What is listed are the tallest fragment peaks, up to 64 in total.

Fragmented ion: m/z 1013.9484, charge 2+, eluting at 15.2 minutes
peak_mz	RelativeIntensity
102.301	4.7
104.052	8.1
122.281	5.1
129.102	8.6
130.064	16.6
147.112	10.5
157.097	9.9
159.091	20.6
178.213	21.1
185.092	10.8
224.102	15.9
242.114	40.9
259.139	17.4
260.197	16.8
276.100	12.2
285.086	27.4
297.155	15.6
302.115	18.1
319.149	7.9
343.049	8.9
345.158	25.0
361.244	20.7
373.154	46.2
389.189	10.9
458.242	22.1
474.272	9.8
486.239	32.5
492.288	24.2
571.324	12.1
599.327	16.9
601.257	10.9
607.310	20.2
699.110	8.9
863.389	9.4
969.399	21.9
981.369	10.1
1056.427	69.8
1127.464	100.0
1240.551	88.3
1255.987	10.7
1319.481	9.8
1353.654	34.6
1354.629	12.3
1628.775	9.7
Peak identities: {"y1+ +K": 147.112, "y2+ +L": 260.197, "y3+ +T": 361.244, "y4+ +M": 492.288, "y5+ +D": 607.310, "y8+ +C[Carbamidomethyl]SD": 969.399, "y9+ +S": 1056.427, "y10+ +A": 1127.464, "y11+ +L": 1240.551, "y12+ +L": 1353.654, "y16++": 863.389, "b2+ +WD": 302.115, "y1-H2O+": 129.102, "y4-H2O+": 474.272, "int. PS-CO": 157.097, "int. PS": 185.092, "int. PSG-H2O": 224.102, "int. PSG": 242.114, "int. SGM": 276.100, "int. PSGM": 373.154, "int. PSGML": 486.239, "imm M": 104.052, "imm W": 159.091}
Interpretation: WDPSGMLLASC[Carbamidomethyl]SDDMTLK
How sure: 0.99
Mods: carbamidomethylation on C11
Elemental formula: C85H135N21O30S3
Intensity explained: 70%
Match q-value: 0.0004
Measured neutral mass: 2025.882 Da
Order taken from the database: W1-D2, P3-M6, C11-D13

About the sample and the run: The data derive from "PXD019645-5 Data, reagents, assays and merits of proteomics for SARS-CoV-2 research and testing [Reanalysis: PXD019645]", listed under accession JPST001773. Digestion: trypsin. The measurements were made on Orbitrap Fusion Lumos.